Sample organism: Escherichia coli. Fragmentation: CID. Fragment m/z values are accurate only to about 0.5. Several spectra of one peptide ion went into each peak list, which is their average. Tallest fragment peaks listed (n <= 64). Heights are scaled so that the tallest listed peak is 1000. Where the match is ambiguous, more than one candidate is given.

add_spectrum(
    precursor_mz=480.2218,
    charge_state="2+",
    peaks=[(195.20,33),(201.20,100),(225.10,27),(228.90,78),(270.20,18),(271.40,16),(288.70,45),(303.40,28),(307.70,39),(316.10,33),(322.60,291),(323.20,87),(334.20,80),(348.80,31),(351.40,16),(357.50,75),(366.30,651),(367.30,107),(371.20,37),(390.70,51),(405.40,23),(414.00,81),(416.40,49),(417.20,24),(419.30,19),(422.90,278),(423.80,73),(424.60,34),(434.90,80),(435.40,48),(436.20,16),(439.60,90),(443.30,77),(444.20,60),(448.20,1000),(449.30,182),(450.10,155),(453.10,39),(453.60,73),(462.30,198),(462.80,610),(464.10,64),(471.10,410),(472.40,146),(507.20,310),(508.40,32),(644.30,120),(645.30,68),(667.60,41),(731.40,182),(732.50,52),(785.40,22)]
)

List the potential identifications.
DLSHGM[Oxidation]QR
Confidence: 0.99

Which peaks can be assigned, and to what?
201.20,a_2
316.10,b_3
322.60,y_5^2+
366.30,y_6^2+
422.90,y_7^2+
453.10,b_4
471.10,parent-18^2+
507.20,y_4
508.40,y_4 M+1
644.30,y_5
731.40,y_6
732.50,y_6 M+1
785.40,b_7

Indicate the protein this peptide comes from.
Peptide methionine sulfoxide reductase MsrB (msrB, P0A746), residues 83 to 90.

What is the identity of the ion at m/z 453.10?
m/z 453.10 is b_4: the first 4 residues (DLSH), charge 1+.